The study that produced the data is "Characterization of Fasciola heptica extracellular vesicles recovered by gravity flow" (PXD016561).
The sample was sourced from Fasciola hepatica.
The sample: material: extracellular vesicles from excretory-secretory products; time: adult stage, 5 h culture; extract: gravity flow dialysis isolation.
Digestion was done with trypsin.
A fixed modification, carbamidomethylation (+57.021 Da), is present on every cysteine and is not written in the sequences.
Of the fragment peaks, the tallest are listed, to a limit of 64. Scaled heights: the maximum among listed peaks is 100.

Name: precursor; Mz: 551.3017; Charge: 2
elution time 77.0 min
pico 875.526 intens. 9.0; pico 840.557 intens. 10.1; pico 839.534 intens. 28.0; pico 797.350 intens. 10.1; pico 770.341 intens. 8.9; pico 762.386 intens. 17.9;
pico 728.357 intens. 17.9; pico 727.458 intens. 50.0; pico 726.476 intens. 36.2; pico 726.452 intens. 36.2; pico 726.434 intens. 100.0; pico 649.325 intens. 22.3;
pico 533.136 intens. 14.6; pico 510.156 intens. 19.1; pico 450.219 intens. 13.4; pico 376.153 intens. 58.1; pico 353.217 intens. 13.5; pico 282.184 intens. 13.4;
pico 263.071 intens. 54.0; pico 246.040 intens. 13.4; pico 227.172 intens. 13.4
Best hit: DM[Oxidation]IPAIANKI
How sure: very likely
Modified residues: oxidation on M2; Molecular formula: C48H84N12O15S; Monoisotopic mass: 1100.5900 Da; Precursor error: -1.0 ppm; Cleavages seen: 3 of 9; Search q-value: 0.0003; Order not shown by the fragments: D1-M2, P4-A7, N8-I10
Assignments: b(2) 263.071; internal PAIA 353.217; b(3) 376.153; y(7) 726.452; b(7) 728.357; y(8) 839.534